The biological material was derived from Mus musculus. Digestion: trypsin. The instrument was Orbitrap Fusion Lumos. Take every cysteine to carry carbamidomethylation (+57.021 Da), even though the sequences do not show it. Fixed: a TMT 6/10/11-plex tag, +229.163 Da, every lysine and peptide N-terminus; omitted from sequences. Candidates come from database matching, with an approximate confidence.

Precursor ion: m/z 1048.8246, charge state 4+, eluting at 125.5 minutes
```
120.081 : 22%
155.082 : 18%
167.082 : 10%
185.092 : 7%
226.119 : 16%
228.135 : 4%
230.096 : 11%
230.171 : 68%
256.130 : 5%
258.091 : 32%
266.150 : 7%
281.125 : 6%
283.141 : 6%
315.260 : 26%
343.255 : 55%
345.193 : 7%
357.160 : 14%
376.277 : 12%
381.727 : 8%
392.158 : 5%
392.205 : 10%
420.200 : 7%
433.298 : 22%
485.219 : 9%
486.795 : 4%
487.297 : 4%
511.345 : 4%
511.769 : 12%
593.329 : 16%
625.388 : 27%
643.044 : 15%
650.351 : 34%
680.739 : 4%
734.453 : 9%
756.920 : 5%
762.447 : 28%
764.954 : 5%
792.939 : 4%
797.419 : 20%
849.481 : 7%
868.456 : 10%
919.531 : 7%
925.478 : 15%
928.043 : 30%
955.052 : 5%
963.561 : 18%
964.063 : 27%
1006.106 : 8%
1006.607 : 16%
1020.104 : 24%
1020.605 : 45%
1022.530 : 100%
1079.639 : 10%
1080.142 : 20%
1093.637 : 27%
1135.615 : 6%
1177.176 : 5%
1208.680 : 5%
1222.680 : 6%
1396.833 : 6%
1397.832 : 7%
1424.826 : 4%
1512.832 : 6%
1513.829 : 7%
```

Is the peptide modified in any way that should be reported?
Negative.

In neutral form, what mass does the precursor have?
Subtract 1.00728 from the m/z and multiply the result by 4: 4191.269 Da.

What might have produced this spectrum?
LPANHPLLTGQRVLDALFPCVQGGTTAIPGAFGCGK (99%)

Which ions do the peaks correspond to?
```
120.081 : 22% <imm. F>
155.082 : 18% <internal PG>
167.082 : 10% <unknown>
185.092 : 7% <unknown>
226.119 : 16% <internal PGA>
228.135 : 4% <internal VQ>
230.096 : 11% <internal PC-CO>
230.171 : 68% <intact tag>
256.130 : 5% <unknown>
258.091 : 32% <internal PC>
266.150 : 7% <unknown>
281.125 : 6% <unknown>
283.141 : 6% <internal PAN>
315.260 : 26% <a1>
343.255 : 55% <b1>
345.193 : 7% <unknown>
357.160 : 14% <internal PCV>
376.277 : 12% <y1>
381.727 : 8% <b5²⁺>
392.158 : 5% <unknown>
392.205 : 10% <unknown>
420.200 : 7% <internal PANH>
433.298 : 22% <y2>
485.219 : 9% <internal PCVQ>
486.795 : 4% <b7²⁺>
487.297 : 4% <b7²⁺ 13C>
511.345 : 4% <b3>
511.769 : 12% <y8²⁺>
593.329 : 16% <y3>
625.388 : 27% <b4>
643.044 : 15% <unknown>
650.351 : 34% <y4>
680.739 : 4% <unknown>
734.453 : 9% <a5>
756.920 : 5% <unknown>
762.447 : 28% <b5>
764.954 : 5% <unknown>
792.939 : 4% <unknown>
797.419 : 20% <y5>
849.481 : 7% <unknown>
868.456 : 10% <y6>
919.531 : 7% <b15-NH3²⁺>
925.478 : 15% <y7>
928.043 : 30% <b15²⁺>
955.052 : 5% <b16-NH3²⁺>
963.561 : 18% <b16²⁺>
964.063 : 27% <b16²⁺ 13C>
1006.106 : 8% <unknown>
1006.607 : 16% <unknown>
1020.104 : 24% <b17²⁺>
1020.605 : 45% <b17²⁺ 13C>
1022.530 : 100% <y8>
1079.639 : 10% <unknown>
1080.142 : 20% <unknown>
1093.637 : 27% <b18²⁺>
1135.615 : 6% <y9>
1177.176 : 5% <unknown>
1208.680 : 5% <unknown>
1222.680 : 6% <unknown>
1396.833 : 6% <unknown>
1397.832 : 7% <unknown>
1424.826 : 4% <unknown>
1512.832 : 6% <unknown>
1513.829 : 7% <unknown>
```

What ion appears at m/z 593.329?
The annotation at m/z 593.329 is y3, which stands for the last 3 residues (CGK), charge 1+.

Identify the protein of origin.
V-type proton ATPase catalytic subunit A (Atp6v1a, P50516), residues 221 to 256.

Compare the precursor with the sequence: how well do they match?
By calculation the m/z is 1048.8196, which means an error of +4.8 ppm.

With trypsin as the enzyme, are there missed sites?
The sequence shows 1: after R12.